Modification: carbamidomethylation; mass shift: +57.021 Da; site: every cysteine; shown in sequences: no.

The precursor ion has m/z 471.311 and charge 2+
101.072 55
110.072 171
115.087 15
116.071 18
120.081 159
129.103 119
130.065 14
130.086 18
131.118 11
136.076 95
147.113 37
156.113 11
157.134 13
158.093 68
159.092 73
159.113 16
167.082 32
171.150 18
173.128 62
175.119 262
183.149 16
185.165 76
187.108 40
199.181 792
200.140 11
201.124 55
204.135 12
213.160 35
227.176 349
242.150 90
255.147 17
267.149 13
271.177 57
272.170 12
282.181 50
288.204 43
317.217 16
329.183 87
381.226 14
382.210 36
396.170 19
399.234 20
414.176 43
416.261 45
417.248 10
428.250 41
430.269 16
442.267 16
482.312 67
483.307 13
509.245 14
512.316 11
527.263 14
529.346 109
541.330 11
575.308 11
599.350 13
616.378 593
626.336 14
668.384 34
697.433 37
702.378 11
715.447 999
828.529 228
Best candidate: ILVSLQIR
ID confidence: 99%
Calculated mass: 940.6070 Da
Matched intensity: 77%
Bonds covered: 7 of 7
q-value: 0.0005
Precursor neutral mass: 940.607 Da
Residues the ladder does not order: none
Annotation:
175.119	y1
288.204	y2
416.261	y3
529.346	y4
616.378	y5
715.447	y6
828.529	y7
227.176	b2
158.093	y1-NH3
271.177	y2-NH3
399.234	y3-NH3
512.316	y4-NH3
599.350	y5-NH3
697.433	y6-H2O
199.181	a2
159.113	VS-CO internal
173.128	SL-CO internal
185.165	LV-CO internal
187.108	VS internal
201.124	SL internal
213.160	LV internal
242.150	LQ internal
329.183	SLQ internal
428.250	VSLQ internal
442.267	SLQI internal
101.072	immonium Q

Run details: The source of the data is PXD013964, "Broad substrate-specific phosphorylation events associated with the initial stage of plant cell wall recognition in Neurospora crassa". This sample is of Neurospora crassa origin. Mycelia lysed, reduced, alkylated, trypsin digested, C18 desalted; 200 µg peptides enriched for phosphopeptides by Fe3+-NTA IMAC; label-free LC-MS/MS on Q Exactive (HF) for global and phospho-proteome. Conditions of this sample: strain: FGSC 2489; genotype: wild type; medium: Vogel's salts, pre-grown on 2% sucrose; treatment: D-galacturonic acid + L-rhamnose; dose: 1 mM each; time: 2 minute. The peptides result from digestion with trypsin.